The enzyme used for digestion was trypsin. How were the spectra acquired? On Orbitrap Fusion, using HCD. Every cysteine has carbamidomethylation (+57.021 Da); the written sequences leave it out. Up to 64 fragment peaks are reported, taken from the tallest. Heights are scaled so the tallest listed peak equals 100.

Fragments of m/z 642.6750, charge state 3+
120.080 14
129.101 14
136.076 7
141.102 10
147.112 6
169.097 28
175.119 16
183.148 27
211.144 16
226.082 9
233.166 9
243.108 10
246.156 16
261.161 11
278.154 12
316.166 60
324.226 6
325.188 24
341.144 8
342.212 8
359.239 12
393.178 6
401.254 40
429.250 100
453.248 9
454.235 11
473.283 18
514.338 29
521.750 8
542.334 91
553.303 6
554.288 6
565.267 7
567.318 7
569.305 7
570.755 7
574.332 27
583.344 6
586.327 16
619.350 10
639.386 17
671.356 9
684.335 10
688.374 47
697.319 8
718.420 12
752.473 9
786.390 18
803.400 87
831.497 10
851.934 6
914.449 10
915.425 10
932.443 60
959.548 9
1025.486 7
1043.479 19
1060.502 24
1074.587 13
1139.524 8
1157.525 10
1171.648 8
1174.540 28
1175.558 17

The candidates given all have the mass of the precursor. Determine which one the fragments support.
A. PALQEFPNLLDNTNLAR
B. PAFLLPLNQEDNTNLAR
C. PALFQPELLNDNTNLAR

B. Match counts for b and y ions: 8 for A, 16 for B and 9 for C.

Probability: 99%
Peak identities:
175.119  y1 +R
246.156  y2 +A
359.239  y3 +L
473.283  y4 +N
574.332  y5 +T
688.374  y6 +N
803.400  y7 +D
932.443  y8 +E
1060.502  y9 +Q
1174.540  y10 +N
169.097  b2 +PA
316.166  b3 +F
429.250  b4 +L
542.334  b5 +L
639.386  b6 +P
752.473  b7 +L
342.212  y3-NH3
915.425  y8-NH3
1043.479  y9-NH3
521.750  y9-H2O²⁺
1157.525  y10-NH3
684.335  y12-NH3²⁺
141.102  a2
401.254  a4
514.338  a5
183.148  int LP-CO
211.144  int LP
233.166  int FL-CO
243.108  int NQ
261.161  int FL
324.226  int LLP
325.188  int PLN
453.248  int PLNQ
697.319  int PLNQED
120.080  immonium F